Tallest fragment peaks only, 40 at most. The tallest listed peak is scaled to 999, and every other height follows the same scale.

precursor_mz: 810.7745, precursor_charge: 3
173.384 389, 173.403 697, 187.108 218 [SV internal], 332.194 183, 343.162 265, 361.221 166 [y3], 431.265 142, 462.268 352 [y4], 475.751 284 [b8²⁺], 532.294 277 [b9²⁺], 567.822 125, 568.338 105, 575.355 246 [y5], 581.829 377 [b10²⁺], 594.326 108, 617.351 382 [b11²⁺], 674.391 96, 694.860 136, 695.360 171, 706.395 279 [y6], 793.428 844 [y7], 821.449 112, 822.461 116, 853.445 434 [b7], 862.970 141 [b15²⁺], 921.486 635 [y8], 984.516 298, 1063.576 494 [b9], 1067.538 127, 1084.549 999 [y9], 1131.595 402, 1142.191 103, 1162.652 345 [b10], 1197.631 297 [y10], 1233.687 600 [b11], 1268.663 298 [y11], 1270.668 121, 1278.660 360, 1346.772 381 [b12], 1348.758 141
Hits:
1) VRPIEEEPLVALYQSMLTSVR (prob. 0.99)
Elemental formula: C108H180N28O33S
Calculated monoisotopic mass: 2429.2988 Da
Intensity explained: 66%
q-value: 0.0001
Taxon: Ferrimicrobium acidiphilum
Order not fixed by the main ion series: V1-E7, S19-R21

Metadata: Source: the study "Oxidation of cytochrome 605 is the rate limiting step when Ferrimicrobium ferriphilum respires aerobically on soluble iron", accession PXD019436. In terms of species, the sample is from Ferrimicrobium acidiphilum DSM 19497. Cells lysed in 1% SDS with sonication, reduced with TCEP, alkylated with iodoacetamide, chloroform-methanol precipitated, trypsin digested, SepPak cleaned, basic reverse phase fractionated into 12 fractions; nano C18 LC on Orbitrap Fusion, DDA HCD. Digest: trypsin. Instrument: Orbitrap Fusion, HCD.